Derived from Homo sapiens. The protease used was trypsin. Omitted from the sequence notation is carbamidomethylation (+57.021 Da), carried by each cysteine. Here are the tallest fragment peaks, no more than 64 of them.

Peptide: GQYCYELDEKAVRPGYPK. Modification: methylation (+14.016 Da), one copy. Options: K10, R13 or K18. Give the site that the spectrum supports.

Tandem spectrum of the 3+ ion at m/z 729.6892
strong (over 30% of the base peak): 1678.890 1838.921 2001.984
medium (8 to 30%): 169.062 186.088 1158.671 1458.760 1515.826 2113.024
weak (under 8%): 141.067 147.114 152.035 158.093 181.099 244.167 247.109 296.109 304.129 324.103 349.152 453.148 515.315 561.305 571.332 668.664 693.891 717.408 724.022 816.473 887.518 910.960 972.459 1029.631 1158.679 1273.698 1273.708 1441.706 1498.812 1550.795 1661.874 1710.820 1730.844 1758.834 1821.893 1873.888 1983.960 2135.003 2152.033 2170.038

The ion evidence from y6 at 717.408, y7 at 816.473 and y8 at 887.518 matches a modified K10 and not a modification on R13. The site that agrees with y2 at 244.167, y5 at 561.305 and y8 at 887.518 is K10 and not K18. K10 is the site: GQYCYELDEK[Methyl]AVRPGYPK.

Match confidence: 0.90
Ions assigned: 147.114 is y1 | 158.093 is a2 | 169.062 is b2-17 | 186.088 is b2 | 244.167 is y2 | 296.109 is YC-28 internal | 324.103 is YC internal | 349.152 is b3 | 453.148 is CYE internal | 515.315 is y9(2+) | 561.305 is y5 | 693.891 is y12(2+) | 717.408 is y6 | 724.022 is precursor-17(3+) | 816.473 is y7 | 887.518 is y8 | 910.960 is y15-18(2+) | 972.459 is b16(2+) | 1029.631 is y9 | 1158.671 is y10 | 1273.698 is y11 | 1515.826 is y13 | 1661.874 is y14-17 | 1678.890 is y14 | 1821.893 is y15-17 | 1838.921 is y15 | 1983.960 is y16-18 | 2001.984 is y16 | 2113.024 is y17-17